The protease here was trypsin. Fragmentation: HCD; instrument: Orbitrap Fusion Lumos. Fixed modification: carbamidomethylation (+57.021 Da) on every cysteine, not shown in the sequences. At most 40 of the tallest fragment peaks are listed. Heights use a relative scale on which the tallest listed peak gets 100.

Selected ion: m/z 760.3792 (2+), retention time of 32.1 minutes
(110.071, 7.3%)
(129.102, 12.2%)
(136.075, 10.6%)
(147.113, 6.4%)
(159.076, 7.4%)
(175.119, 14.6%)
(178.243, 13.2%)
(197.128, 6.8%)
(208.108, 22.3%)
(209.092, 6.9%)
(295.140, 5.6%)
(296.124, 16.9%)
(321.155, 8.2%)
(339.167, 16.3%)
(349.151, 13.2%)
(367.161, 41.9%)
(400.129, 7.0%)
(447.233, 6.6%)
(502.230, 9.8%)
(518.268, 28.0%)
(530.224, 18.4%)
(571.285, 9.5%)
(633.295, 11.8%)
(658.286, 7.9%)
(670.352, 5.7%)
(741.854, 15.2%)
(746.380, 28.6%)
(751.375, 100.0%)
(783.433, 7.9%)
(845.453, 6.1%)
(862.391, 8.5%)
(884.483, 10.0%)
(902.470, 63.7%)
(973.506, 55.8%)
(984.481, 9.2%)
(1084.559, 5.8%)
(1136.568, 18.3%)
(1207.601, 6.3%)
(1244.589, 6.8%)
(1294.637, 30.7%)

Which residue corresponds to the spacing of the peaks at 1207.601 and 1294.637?
The step is 87.036; serine (S) has residue mass 87.032 and matches it.

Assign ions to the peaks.
y1 at 175.12, y4 at 447.23, y5 at 518.27, y6 at 633.30, y7 at 746.38, y8 at 845.45, y9 at 902.47, y10 at 973.51, y11 at 1136.57, y12 at 1207.60, y13 at 1294.64, b2-H2O at 208.11, b2-NH3 at 209.09, b3-H2O at 295.14, b3-NH3 at 296.12, b4-NH3 at 367.16, b5-NH3 at 530.22, b7-NH3 at 658.29, b10-H2O at 984.48, precursor-H2O^2 at 751.38, int. SA at 159.08, immonium Y at 136.08

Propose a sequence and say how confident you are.
1. QPSAYAGVLDANASR, probability 99%

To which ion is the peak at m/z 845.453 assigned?
The m/z 845.453 peak is y8, meaning the last 8 residues (VLDANASR), charge 1+.